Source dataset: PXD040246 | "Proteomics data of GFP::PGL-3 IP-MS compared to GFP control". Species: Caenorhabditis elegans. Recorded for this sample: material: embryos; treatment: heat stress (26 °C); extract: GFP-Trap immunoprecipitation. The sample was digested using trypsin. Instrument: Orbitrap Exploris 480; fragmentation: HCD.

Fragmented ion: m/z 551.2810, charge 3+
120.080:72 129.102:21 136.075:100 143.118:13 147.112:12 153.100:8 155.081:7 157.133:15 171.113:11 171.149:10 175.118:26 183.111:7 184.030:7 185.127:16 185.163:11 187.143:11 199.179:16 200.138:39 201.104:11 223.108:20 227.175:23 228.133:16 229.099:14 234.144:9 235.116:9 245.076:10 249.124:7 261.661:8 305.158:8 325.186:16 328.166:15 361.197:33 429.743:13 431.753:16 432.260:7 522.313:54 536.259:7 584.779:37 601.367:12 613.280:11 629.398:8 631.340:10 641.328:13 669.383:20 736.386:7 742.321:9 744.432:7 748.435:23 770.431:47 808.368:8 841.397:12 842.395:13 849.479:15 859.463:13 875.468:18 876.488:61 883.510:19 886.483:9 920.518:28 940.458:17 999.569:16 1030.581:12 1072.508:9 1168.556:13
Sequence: EAAVIPMVVEHDWR (99%)
PTMs: none; Formula: C74H114N20O21S; Calculated mass: 1650.8188 Da; Intensity explained: 16%; Bonds covered: 9 of 13; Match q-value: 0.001; Protein: G-patch domain and KOW motifs-containing protein homolog 1 (gkow-1, Q21924); Protein's organism: Caenorhabditis elegans
Annotated peaks: 175.12 y1, 361.20 y2, 536.26 y8++, 584.78 y9++, 613.28 y4, 641.33 y10++, 742.32 y5, 841.40 y6, 842.40 y6 iso1, 940.46 y7, 1168.56 y9